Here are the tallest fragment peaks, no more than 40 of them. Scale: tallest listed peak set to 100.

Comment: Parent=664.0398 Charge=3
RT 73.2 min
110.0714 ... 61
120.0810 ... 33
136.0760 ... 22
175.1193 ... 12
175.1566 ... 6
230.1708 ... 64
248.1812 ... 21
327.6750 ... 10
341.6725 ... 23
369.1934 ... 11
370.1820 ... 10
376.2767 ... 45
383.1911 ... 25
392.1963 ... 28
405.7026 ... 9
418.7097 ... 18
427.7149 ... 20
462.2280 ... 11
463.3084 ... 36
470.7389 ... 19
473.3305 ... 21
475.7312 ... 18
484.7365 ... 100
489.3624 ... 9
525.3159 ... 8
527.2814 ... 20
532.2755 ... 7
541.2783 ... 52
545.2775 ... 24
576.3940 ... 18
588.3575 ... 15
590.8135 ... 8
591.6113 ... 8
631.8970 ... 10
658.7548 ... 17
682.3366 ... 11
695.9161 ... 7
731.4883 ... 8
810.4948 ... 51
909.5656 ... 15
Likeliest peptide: [+229.1629]-EADHTANLVFSLSK[+229.1629], 0.99
Monoisotopic mass: 1989.0937 Da | From protein: Alpha-2-macroglobulin (A2M, A0A8C0PDB0) | Organism: Canis lupus
Peak assignments: 110.0714 (H immonium); 120.0810 (F immonium); 230.1708 (tag ion); 341.6725 (b4^2); 376.2767 (y1); 383.1911 (b5-H2O^2); 392.1963 (b5^2); 418.7097 (b6-H2O^2); 427.7149 (b6^2); 463.3084 (y2); 475.7312 (b7-H2O^2); 484.7365 (b7^2); 532.2755 (b8-H2O^2); 541.2783 (b8^2); 545.2775 (b3); 576.3940 (y3); 590.8135 (b9^2); 682.3366 (b4); 810.4948 (y5); 909.5656 (y6)

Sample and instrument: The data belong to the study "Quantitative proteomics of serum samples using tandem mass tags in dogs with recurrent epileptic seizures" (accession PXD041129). Sample source (organism): Canis lupus. Recorded for this sample: material: serum. The proteins had been digested by trypsin. The spectra were recorded on Q Exactive.